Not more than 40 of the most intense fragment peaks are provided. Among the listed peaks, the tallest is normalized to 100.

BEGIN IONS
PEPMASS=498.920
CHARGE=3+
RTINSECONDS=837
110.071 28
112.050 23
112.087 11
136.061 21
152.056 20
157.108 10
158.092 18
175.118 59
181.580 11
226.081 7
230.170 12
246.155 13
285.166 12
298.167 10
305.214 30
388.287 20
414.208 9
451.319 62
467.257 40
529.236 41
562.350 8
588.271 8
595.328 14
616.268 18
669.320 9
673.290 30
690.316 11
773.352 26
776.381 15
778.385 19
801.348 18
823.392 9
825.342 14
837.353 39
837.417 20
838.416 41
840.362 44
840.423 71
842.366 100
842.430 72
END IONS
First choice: RQEDSGQNEK(tmtpro) [0.99]
Modified residues: a TMTpro tag on K10
Calculated mass: 1493.7395 Da
Organism: Mus musculus
Measured neutral mass: 1493.738 Da
Residues the ladder does not order: R1-Q2, N8-E9
Peak labels: 451.319 is y1 | 285.166 is b2 | 414.208 is b3 | 529.236 is b4 | 616.268 is b5 | 673.290 is b6 | 801.348 is b7 | 562.350 is y2-H2O | 588.271 is a5 | 773.352 is a7 | 112.087 is Imm-R-NH3 | 305.214 is whole tag

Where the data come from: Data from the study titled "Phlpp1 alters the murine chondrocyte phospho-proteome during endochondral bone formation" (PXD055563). This sample is of Mus musculus origin. Conditions of this sample: material: chondrocytes; extract: total protein (unenriched); fraction: 02. Cleaved with trypsin. Mass spectrometer: Orbitrap Fusion Lumos.